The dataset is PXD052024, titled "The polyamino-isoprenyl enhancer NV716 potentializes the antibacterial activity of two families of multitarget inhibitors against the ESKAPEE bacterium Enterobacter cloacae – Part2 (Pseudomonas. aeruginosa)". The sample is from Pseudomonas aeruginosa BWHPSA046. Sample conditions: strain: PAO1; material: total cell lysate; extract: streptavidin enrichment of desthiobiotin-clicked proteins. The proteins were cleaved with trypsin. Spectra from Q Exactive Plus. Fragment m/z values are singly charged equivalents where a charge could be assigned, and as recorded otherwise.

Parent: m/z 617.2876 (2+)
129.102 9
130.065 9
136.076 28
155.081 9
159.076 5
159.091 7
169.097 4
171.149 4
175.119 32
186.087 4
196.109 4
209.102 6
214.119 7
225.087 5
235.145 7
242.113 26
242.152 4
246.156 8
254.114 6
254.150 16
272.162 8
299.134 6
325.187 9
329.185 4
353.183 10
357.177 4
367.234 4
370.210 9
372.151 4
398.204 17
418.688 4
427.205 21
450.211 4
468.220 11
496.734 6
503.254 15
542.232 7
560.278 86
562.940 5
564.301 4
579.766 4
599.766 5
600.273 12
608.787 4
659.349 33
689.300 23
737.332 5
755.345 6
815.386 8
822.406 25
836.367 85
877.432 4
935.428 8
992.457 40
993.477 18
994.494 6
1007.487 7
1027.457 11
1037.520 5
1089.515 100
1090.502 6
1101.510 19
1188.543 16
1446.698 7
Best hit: [+57.0215]-SPGVFFDHDR
Chance of being right: 70%
Lower-ranked matches: anything else (30%)
Observed mass: 1232.561 Da
Fragment ions:
175.119 y1
427.205 y3
542.232 y4
689.300 y5
836.367 y6
418.688 y6²⁺
935.428 y7
468.220 y7²⁺
992.457 y8
496.734 y8²⁺
1089.515 y9
242.113 b2
299.134 b3
398.204 b4
214.119 a2
370.210 a4
155.081 internal-PG
254.150 internal-PGV